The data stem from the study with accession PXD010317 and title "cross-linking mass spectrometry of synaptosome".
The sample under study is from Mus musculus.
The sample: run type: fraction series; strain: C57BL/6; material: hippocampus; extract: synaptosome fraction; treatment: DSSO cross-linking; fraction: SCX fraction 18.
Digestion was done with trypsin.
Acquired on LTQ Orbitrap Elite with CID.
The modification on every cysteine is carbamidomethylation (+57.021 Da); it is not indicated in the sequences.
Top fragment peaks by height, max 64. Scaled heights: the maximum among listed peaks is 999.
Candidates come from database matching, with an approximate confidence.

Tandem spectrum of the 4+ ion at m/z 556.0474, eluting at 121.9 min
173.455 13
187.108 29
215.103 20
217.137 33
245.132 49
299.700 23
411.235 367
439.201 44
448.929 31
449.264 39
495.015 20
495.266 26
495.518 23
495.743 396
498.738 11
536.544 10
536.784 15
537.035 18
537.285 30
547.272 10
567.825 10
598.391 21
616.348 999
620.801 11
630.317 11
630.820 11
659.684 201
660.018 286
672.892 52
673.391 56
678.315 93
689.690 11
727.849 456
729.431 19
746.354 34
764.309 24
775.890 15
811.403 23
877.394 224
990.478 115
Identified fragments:
ion	m/z
y9(2+)	567.825
y10(2+)	616.348
y10(3+)	411.235
y11(2+)	672.892
y11(3+)	448.929
y12(2+)	729.431
y16(3+)	659.684
y16(4+)	495.015
b2	245.132
b6	764.309
b7	877.394
b8	990.478
a2	217.137
internal-PCDFLI	746.354
y11(3+) 13C	449.264
y16(4+) 13C	495.266
y16(4+) 13C2	495.518
y16(3+) 13C	660.018
y11(2+) 13C	673.391
Leading candidate: MIPCDFLIPVQT[Formyl]QHPIRK (confidence 35%)